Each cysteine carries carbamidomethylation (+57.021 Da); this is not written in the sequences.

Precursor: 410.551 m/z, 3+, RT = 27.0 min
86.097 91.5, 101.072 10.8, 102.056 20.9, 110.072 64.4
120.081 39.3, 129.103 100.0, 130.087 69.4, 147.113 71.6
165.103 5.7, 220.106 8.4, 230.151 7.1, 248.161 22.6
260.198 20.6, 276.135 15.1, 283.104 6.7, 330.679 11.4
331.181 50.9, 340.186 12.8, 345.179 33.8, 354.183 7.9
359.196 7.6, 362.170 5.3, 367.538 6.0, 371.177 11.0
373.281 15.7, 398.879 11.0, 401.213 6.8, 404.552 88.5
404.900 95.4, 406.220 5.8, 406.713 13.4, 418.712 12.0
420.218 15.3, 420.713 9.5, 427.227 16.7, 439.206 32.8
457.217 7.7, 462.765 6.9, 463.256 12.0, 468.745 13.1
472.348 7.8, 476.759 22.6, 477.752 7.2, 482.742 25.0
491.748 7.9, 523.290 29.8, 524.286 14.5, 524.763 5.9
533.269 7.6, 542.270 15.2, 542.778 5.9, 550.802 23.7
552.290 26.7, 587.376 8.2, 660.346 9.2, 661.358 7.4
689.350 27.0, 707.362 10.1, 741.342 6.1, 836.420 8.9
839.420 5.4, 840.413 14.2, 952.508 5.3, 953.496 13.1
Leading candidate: EGNRIHFQTK
Confidence: confident
Not ruled out: none close
Calculated mass: 1228.6313 Da
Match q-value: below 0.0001
Protein: Peroxisomal multifunctional enzyme type 2 (Hsd17b4, P51660)
Location: 579-588
Precursor neutral mass: 1228.631 Da
Peak identities: 86.097: Imm-L/I, 101.072: Imm-Q, 102.056: a_1, 110.072: Imm-H, 120.081: Imm-F, 129.103: y_1-H2O, 130.087: y_1-NH3, 147.113: y_1, 220.106: b_4-H2O++, 230.151: y_2-H2O, 248.161: y_2, 276.135: internal-FQ, 283.104: b_3-H2O, 330.679: y_5++, 345.179: b_6-H2O++, 354.183: b_6++, 359.196: y_3-NH3, 367.538: y_9+++, 404.552: p-H2O+++, 418.712: b_7-H2O++, 439.206: b_4-H2O, 457.217: b_4, 482.742: b_8-H2O++, 491.748: b_8++, 523.290: y_4, 533.269: b_9-H2O++, 542.270: b_9++, 550.802: y_9++, 552.290: b_5-H2O, 660.346: y_5, 689.350: b_6-H2O, 707.362: b_6, 836.420: b_7-H2O

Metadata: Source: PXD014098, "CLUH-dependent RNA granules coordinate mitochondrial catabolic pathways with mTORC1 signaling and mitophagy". Sample origin: Mus musculus. Sample details: material: primary hepatocytes; genotype: liver-specific Cluh knockout. Proteolysis was carried out with trypsin. Mass spectrometer: Q Exactive. Fragmentation method: HCD.